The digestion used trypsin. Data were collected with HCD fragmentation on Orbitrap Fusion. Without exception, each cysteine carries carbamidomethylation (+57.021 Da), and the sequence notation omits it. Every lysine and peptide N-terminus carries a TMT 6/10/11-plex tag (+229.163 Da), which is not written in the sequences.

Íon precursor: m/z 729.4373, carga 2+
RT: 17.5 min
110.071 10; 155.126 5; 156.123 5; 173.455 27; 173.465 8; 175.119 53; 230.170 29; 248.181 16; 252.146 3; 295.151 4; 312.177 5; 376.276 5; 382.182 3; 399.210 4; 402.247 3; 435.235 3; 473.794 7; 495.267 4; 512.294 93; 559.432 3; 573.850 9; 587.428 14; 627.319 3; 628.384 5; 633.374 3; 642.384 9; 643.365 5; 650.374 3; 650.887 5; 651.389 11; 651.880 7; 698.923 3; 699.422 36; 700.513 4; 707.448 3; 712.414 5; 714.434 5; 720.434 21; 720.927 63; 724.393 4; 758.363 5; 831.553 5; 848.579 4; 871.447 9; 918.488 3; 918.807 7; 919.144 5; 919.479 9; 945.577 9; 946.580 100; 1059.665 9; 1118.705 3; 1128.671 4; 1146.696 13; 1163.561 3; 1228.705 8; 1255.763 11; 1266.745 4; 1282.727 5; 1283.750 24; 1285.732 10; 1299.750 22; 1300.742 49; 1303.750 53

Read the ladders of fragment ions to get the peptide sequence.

Precursor m/z = 729.4373, charge = 2+, neutral mass = 1456.860 Da.

y series | from C-terminus | start H2O + H+ (19.018):
y1 175.119: +156.101 = R
y2 312.177: +137.058 = H
y3 399.210: +87.033 = S
y4 512.294: +113.084 = L/I
y5 627.319: +115.025 = D
y6 758.363: +131.044 = M
y7 871.447: +113.084 = L/I
Final y -> MH+: 586.42 = K(+229.16) with the terminal +229.16

b ions, from the N-terminus, starting at a proton (1.007):
b1 587.428: +586.421 = K(+229.16) with the terminal +229.16
b2 700.513: +113.085 = L/I
b3 831.553: +131.040 = M
b4 946.580: +115.027 = D
b5 1059.665: +113.085 = L/I
b6 1146.696: +87.031 = S
b7 1283.750: +137.054 = H
From the final b ion to the whole peptide (MH+ minus water): 156.11 = R

The match is KLMDLSHR (calculated mass 1456.859 Da). These steps cannot tell L from I.

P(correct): 99%
What each peak is: H immonium at 110.071; y1 at 175.119; intact tag at 230.170; y2-NH3 at 295.151; y2 at 312.177; y3-NH3 at 382.182; y3 at 399.210; b4++ at 473.794; y4-NH3 at 495.267; y4 at 512.294; a1 at 559.432; b6++ at 573.850; b1 at 587.428; y5 at 627.319; b7-H2O++ at 633.374; b7++ at 642.384; b2 at 700.513; parent-H2O++ at 720.434; parent-NH3++ at 720.927; y6 at 758.363; b3 at 831.553; y7 at 871.447; b4 at 946.580; b5 at 1059.665; a6 at 1118.705; b6 at 1146.696; a7 at 1255.763; b7 at 1283.750